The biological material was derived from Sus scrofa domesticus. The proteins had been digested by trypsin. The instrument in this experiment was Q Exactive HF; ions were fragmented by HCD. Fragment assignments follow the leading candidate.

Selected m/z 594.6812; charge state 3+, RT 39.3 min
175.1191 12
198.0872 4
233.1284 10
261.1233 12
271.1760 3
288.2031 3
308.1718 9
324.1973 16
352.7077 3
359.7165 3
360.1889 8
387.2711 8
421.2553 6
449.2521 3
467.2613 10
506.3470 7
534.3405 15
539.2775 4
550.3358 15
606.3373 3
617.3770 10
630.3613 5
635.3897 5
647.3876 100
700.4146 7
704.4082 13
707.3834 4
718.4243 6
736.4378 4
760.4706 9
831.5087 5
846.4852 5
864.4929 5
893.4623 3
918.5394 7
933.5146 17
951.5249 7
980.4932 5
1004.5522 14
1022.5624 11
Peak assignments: 175.12 y1 +R, 288.20 y2 +L, 387.27 y3 +V, 550.34 y4 +Y, 647.39 y5 +P, 324.20 y5++, 760.47 y6 +I, 831.51 y7 +A, 918.54 y8 +S, 308.17 b2 +(cam)-IH, 421.26 b3 +L, 534.34 b4 +I, 635.39 b5 +T, 736.44 b6 +T, 864.49 b7 +Q, 951.52 b8 +S, 1022.56 b9 +A, 271.18 y2-NH3, 630.36 y5-NH3, 617.38 b5-H2O, 718.42 b6-H2O, 359.72 b6-H2O++, 846.49 b7-H2O, 933.51 b8-H2O, 467.26 b8-H2O++, 1004.55 b9-H2O, 506.35 a4, 233.13 internal PY-CO, 261.12 internal PY, 360.19 internal PYV
Peptide candidates:
  (cam)-IHLITTQSAIPYVLR, more likely than not, 65%
  IH(cam)LITTQSAIPYVLR, less likely, 10%
Positional isomers that this scan does not fully resolve.
Measured neutral mass: 1781.022 Da